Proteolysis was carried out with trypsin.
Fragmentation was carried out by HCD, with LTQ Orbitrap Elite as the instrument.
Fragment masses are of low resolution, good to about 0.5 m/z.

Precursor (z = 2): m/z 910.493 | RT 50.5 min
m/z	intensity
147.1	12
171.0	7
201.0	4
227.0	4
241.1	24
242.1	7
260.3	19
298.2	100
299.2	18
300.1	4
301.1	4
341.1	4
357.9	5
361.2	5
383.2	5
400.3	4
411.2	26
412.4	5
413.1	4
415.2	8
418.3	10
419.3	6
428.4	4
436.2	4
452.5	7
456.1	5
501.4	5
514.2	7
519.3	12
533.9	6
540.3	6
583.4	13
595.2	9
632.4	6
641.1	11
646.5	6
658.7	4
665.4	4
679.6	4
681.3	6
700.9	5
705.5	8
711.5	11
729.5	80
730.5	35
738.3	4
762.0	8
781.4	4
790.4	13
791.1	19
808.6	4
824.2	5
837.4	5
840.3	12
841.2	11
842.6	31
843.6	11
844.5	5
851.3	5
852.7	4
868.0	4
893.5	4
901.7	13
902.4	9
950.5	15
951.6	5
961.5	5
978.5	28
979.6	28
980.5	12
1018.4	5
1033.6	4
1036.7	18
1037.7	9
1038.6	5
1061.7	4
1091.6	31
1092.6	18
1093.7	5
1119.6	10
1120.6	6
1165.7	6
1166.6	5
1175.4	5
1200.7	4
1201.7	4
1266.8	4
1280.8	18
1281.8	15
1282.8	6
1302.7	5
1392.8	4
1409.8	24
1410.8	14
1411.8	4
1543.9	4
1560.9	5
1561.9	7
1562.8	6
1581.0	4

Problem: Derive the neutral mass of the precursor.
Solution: Using (m/z − 1.00728) × 2, the mass is 1818.971 Da.

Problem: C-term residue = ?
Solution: K (lysine).

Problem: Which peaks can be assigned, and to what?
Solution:
147.1,y1
241.1,b2
260.3,y2
298.2,b3
361.2,y3
383.2,a4
400.3,y4-H2O
411.2,b4
412.4,b4+i
418.3,y4
501.4,y5-H2O
519.3,y5
540.3,b5
583.4,y11(2+)
595.2,b11(2+)
632.4,y6
641.1,y12(2+)
705.5,y13(2+)
711.5,y7-H2O
729.5,y7
730.5,y7+i
762.0,y14(2+)
790.4,y15(2+)
840.3,y16(2+)
842.6,y8
843.6,y8+i
901.7,precursor-H2O(2+)
902.4,precursor-NH3(2+)
950.5,a9
978.5,b9
979.6,y9
980.5,y9+i
1036.7,y10
1037.7,y10+i
1091.6,b10
1092.6,b10+i
1165.7,y11
1166.6,y11+i
1280.8,y12
1281.8,y12+i
1392.8,y13-NH3
1409.8,y13
1410.8,y13+i
1560.9,b15
1561.9,y15-H2O

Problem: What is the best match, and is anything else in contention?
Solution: (fo)-IVGLEDEGHLPLTGTLK
Assignment confidence: highly likely